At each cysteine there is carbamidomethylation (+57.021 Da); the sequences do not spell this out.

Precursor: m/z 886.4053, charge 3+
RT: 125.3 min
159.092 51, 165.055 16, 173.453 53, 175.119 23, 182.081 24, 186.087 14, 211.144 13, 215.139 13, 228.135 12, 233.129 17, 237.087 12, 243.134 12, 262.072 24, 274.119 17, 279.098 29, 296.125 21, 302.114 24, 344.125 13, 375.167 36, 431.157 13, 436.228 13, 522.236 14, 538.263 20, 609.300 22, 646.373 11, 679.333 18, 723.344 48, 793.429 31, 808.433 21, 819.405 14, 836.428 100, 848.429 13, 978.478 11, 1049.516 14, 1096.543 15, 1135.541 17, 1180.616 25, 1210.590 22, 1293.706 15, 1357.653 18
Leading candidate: TGEIHANLPYNFFEQGIDWENY
Conf.: 0.90
Cleavages seen: 9 of 21
Observed mass: 2656.194 Da
Stretches of unproven order: T1-H5, P9-Y10, F13-E20
Assignments: 182.081: y1, 296.125: y2, 538.263: b5, 609.300: b6, 723.344: b7, 836.428: b8, 1096.543: b10, 1210.590: b11, 1357.653: b12, 679.333: b12^2, 279.098: y2-NH3, 819.405: b8-NH3, 808.433: a8, 186.087: int(AN), 211.144: int(LP), 215.139: int(EI-CO), 228.135: int(NL), 243.134: int(EI), 274.119: int(DW-CO), 302.114: int(DW), 375.167: int(PYN), 431.157: int(DWE), 436.228: int(IHAN), 522.236: int(PYNF), 159.092: W immonium

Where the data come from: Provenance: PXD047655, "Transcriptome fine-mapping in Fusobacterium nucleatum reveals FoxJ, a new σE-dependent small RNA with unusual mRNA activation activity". The sample was obtained from Fusobacterium nucleatum subsp. nucleatum ATCC 23726. Gel band excision with in-gel trypsin digestion, or reduction/alkylation, acetone precipitation, Lys-C/trypsin digestion of total protein; nanoLC-MS/MS on Orbitrap Fusion ETD with EASY-nLC 1000; MaxQuant label-free quantification. The protease used was trypsin. Instrument and fragmentation method: Orbitrap Fusion, HCD.